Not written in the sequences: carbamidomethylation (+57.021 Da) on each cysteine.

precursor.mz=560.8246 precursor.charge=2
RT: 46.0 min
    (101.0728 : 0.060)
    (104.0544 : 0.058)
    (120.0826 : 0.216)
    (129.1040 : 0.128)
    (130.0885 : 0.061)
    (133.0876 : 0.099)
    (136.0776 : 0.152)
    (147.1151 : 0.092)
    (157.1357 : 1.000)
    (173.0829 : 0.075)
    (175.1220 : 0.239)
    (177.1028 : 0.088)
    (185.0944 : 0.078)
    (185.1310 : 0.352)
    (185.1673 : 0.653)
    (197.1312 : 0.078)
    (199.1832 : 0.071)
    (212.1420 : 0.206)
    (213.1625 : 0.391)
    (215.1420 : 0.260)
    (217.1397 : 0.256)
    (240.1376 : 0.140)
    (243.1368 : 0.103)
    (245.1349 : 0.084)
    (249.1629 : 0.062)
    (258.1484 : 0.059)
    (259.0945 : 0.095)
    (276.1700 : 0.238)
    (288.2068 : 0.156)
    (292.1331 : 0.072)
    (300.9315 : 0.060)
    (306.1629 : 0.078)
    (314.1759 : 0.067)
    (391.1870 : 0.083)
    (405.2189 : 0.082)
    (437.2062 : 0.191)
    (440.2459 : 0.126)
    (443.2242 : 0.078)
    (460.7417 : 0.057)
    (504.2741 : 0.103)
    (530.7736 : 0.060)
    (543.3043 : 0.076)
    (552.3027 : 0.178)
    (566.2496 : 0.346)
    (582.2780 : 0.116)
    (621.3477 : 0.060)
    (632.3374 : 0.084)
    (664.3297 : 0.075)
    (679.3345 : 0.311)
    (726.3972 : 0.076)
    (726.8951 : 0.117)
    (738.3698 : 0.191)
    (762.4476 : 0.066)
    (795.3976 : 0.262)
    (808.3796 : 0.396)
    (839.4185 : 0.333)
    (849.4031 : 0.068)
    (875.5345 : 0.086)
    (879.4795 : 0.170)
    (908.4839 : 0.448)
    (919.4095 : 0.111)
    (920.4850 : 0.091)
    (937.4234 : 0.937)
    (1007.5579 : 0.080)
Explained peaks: y(1) 147.1151, y(3) 391.1870, y(4) 504.2741, y(5) 632.3374, y(6) 795.3976, y(7) 908.4839, y(8) 1007.5579, b(2) 213.1625, y(1)-18 129.1040, y(1)-17 130.0885, y(2)-18 258.1484, a(2) 185.1673, internal IYQ 405.2189, imm. Q 101.0728, imm. Y 136.0776
Sequences that fit:
#1 IVIYQLDEK (almost certain)
Elemental formula: C52H85N11O16
Calculated mass: 1119.6176 Da
Intensity explained: 24%
Backbone bonds with an ion: 7 of 8
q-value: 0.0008
Order not shown by the fragments: D7-E8
Likely also present: AIEEIEMMR/2 at m/z 561.28, with y(1) 175.1220, b(2) 185.1310, y(2) 306.1629, b(3) 314.1759, y(3) 437.2062, y(4) 566.2496, y(5) 679.3345, y(6) 808.3796, y(7) 937.4234

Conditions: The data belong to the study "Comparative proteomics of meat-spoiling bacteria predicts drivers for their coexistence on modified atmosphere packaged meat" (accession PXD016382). The sample: material: bacterial cells; medium: meat simulation medium; time: exponential growth phase. Enzyme: trypsin. The mass spectrometer used was Q Exactive HF-X, with HCD as the fragmentation method.